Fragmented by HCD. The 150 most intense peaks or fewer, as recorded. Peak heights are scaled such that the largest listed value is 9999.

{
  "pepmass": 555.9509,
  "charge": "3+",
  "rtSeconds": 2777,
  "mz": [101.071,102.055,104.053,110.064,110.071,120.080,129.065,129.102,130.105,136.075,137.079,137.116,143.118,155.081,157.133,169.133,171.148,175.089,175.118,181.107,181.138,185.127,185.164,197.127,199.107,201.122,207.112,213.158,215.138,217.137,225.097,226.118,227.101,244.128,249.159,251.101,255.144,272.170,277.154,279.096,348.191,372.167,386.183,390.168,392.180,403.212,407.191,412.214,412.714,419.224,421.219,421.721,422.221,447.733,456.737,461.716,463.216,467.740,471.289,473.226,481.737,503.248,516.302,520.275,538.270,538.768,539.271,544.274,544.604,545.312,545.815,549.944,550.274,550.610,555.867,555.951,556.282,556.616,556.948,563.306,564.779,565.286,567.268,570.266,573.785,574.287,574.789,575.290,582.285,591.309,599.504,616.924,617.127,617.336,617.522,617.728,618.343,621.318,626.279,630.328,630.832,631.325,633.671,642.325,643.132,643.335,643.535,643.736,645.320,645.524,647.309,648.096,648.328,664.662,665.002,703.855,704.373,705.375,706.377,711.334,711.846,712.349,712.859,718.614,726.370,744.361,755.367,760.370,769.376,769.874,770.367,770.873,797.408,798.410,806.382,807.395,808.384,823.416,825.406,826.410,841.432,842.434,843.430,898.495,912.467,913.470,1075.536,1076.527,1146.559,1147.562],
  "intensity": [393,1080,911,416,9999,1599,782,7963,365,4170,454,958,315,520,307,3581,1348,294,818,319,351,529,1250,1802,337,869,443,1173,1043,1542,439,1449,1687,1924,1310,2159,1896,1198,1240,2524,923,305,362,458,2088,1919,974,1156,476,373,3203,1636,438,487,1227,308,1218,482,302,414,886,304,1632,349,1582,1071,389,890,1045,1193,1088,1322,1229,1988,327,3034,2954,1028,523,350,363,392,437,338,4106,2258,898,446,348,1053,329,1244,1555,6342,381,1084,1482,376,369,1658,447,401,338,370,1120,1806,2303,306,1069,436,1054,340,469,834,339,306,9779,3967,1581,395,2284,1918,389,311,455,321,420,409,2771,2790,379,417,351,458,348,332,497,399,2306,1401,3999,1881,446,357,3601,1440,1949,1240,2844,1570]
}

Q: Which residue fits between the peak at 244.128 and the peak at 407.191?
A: gap=163.063; residue=tyrosine (Y); residue mass=163.063

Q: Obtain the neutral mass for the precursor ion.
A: Evaluating 3 × (m/z − 1.00728) gives 1664.831 Da.

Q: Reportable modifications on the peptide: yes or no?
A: Modifications to report: none.

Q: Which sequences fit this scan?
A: KDYIAYAHSTIMPR
Estimated confidence: 99%

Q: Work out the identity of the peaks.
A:
m/z 175.12: y1
m/z 272.17: y2
m/z 403.21: y3
m/z 617.34: y5
m/z 704.37: y6
m/z 841.43: y7
m/z 421.22: y7^2
m/z 912.47: y8
m/z 456.74: y8^2
m/z 1075.54: y9
m/z 538.27: y9^2
m/z 1146.56: y10
m/z 573.79: y10^2
m/z 630.33: y11^2
m/z 769.38: y13^2
m/z 244.13: b2
m/z 407.19: b3
m/z 520.28: b4
m/z 591.31: b5
m/z 825.41: b7
m/z 481.74: b8^2
m/z 255.14: y2-NH3
m/z 386.18: y3-NH3
m/z 823.42: y7-H2O
m/z 412.21: y7-H2O^2
m/z 447.73: y8-H2O^2
m/z 564.78: y10-H2O^2
m/z 621.32: y11-H2O^2
m/z 760.37: y13-H2O^2
m/z 226.12: b2-H2O
m/z 227.10: b2-NH3
m/z 390.17: b3-NH3
m/z 503.25: b4-NH3
m/z 808.38: b7-NH3
m/z 473.23: b8-NH3^2
m/z 567.27: b10-NH3^2
m/z 549.94: prec-H2O^3
m/z 555.95: prec^3
m/z 157.13: IA-CO internal
m/z 185.13: IA internal
m/z 197.13: TI-H2O internal
m/z 215.14: TI internal
m/z 225.10: HS internal
m/z 249.16: YI-CO internal
m/z 251.10: DY-CO internal
m/z 277.15: YI internal
m/z 279.10: DY internal
m/z 348.19: YIA internal
m/z 372.17: YAH internal
m/z 392.18: DYI internal
m/z 419.22: IAYA internal
m/z 463.22: DYIA internal
m/z 104.05: immonium M
m/z 110.07: immonium H
m/z 136.08: immonium Y
m/z 137.08: immonium Y iso1
m/z 412.71: y7-H2O^2 iso1
m/z 421.72: y7^2 iso1
m/z 422.22: y7^2 iso2
m/z 538.77: y9^2 iso1
m/z 539.27: y9^2 iso2
m/z 550.27: prec-H2O^3 iso1
m/z 550.61: prec-H2O^3 iso2
m/z 556.28: prec^3 iso1
m/z 556.62: prec^3 iso2
m/z 556.95: prec^3 iso3
m/z 565.29: y10-H2O^2 iso1
m/z 574.29: y10^2 iso1
m/z 574.79: y10^2 iso2
m/z 575.29: y10^2 iso3
m/z 618.34: y5 iso1
m/z 630.83: y11^2 iso1
m/z 705.38: y6 iso1
m/z 706.38: y6 iso2
m/z 769.87: y13^2 iso1
m/z 826.41: b7 iso1
m/z 842.43: y7 iso1
m/z 913.47: y8 iso1
m/z 1147.56: y10 iso1

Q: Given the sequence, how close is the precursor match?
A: By calculation the m/z is 555.9521, which means an error of -2.2 ppm.

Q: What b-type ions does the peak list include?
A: b2, b3, b4, b5, b7 and b8.

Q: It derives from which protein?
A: DNA replication licensing factor MCM4 (MCM4, P33991), residues 688 to 701.